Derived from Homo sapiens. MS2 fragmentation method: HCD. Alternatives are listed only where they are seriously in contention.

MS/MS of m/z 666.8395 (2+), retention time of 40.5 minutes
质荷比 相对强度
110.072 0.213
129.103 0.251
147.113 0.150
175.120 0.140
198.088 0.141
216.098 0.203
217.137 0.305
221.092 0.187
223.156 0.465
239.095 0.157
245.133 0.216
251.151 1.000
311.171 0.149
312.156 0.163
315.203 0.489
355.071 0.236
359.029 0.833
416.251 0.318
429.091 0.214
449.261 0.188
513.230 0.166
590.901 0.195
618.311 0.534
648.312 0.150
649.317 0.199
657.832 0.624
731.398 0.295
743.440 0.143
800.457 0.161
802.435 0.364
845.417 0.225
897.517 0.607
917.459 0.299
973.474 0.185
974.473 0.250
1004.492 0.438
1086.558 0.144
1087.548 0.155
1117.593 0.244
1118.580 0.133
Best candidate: QSLSDALSDTPAK (very high)
Mods: none
Elemental formula: C55H93N15O23
Precursor error: +5.7 ppm
Backbone bonds with an ion: 9 of 12
From protein: Spermatogenesis-defective protein 39 homolog (VIPAS39, Q9H9C1)
Protein positions: 123-135
Protein's organism: Homo sapiens
Precursor neutral mass: 1331.664 Da
Annotation: y1-H2O at 129.103, y1 at 147.113, b2-H2O at 198.088, b2 at 216.098, b3-H2O at 311.171, b3-NH3 at 312.156, y3 at 315.203, y4 at 416.251, b5-H2O at 513.230, y6 at 618.311, precursor-H2O(2+) at 657.832, y7 at 731.398, y8 at 802.435, y9 at 917.459, y10 at 1004.492